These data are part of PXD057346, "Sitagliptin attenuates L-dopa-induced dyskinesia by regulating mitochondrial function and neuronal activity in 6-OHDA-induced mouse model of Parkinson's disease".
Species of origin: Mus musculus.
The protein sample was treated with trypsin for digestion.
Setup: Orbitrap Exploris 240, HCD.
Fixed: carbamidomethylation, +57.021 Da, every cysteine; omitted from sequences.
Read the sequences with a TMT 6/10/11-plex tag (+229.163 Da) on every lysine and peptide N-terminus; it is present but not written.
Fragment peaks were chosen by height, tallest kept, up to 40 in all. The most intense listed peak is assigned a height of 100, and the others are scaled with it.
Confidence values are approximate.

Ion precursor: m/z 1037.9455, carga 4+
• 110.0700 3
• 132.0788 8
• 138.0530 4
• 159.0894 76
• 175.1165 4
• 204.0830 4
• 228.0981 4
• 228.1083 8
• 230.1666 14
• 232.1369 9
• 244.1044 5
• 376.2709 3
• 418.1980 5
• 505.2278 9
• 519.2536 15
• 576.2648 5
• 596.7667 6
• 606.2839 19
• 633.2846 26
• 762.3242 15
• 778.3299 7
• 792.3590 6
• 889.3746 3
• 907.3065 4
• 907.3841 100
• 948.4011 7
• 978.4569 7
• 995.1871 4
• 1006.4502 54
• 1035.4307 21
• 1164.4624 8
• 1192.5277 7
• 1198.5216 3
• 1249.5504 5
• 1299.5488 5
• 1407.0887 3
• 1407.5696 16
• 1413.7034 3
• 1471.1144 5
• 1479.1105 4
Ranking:
  SSDSWDVWGSGSASN[Deamidated]NKNSNSDGWESWEGASGEGR, 0.65
  SSDSWDVWGSGSASNNKNSN[Deamidated]SDGWESWEGASGEGR, 0.10
  SSDSWDVWGSGSASNN[Deamidated]KNSNSDGWESWEGASGEGR, 0.10
  SSDSWDVWGSGSASNNKN[Deamidated]SNSDGWESWEGASGEGR, 0.10
From protein: ADP-ribosylation factor GTPase-activating protein 1 (Arfgap1, Q9EPJ9); Residues: 359-393; Taxon: Mus musculus; Observed mass: 4147.753 Da
Interpreted peaks (first sequence):
  175.1165 y1
  232.1369 y2
  418.1980 y4
  505.2278 y5
  576.2648 y6
  633.2846 y7
  762.3242 y8
  948.4011 y9
  1035.4307 y10
  1164.4624 y11
  1407.5696 y13
  1198.5216 y20^2
  1299.5488 y22^2
  1407.0887 y25^2
  1479.1105 y27^2
  519.2536 b3
  606.2839 b4
  792.3590 b5
  907.3841 b6
  1006.4502 b7
  1192.5277 b8
  1249.5504 b9
  889.3746 b6-H2O
  978.4569 a7
  244.1044 internal WG
  159.0894 imm W
  230.1666 whole tag